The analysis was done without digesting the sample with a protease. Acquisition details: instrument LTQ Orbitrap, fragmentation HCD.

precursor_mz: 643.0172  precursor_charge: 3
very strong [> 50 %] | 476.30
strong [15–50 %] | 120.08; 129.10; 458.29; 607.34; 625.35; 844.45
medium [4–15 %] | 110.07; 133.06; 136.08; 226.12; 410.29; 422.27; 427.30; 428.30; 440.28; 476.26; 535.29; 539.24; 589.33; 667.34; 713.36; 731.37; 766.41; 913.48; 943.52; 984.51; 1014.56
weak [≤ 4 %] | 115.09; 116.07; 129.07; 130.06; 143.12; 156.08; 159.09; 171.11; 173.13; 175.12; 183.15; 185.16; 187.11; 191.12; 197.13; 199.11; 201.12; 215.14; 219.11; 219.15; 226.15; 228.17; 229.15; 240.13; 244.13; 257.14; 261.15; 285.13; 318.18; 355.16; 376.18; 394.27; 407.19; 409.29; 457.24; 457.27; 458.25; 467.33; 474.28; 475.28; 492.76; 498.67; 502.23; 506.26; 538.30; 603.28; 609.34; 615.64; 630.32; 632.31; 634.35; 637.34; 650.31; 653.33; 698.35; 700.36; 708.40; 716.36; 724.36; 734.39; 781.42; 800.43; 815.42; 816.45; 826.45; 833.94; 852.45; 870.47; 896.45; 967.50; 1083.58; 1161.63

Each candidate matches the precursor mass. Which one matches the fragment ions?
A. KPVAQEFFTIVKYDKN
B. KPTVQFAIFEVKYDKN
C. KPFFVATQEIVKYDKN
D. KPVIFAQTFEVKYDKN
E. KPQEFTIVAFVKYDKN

Candidate E, KPQEFTIVAFVKYDKN.

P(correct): 99%
Labelled peaks:
m/z 120.08: imm. F
m/z 133.06: y1
m/z 136.08: imm. Y
m/z 226.15: b2
m/z 244.13: y2-NH3
m/z 261.15: y2
m/z 318.18: VAF internal
m/z 355.16: PQE internal
m/z 376.18: y3
m/z 407.19: KYD internal
m/z 457.24: y7++
m/z 492.76: y8++
m/z 502.23: PQEF internal
m/z 506.26: VKYD internal
m/z 535.29: KYDK internal
m/z 538.30: FVKY internal
m/z 539.24: y4
m/z 603.28: PQEFT internal
m/z 630.32: b5
m/z 637.34: p-NH3+++
m/z 650.31: y5-NH3
m/z 667.34: y5
m/z 713.36: b6-H2O
m/z 716.36: PQEFTI internal
m/z 731.37: b6
m/z 766.41: y6
m/z 816.45: a7
m/z 826.45: b7-H2O
m/z 833.94: b14++
m/z 844.45: b7
m/z 896.45: y7-NH3
m/z 913.48: y7
m/z 943.52: b8
m/z 984.51: y8
m/z 1014.56: b9
m/z 1083.58: y9
m/z 1161.63: b10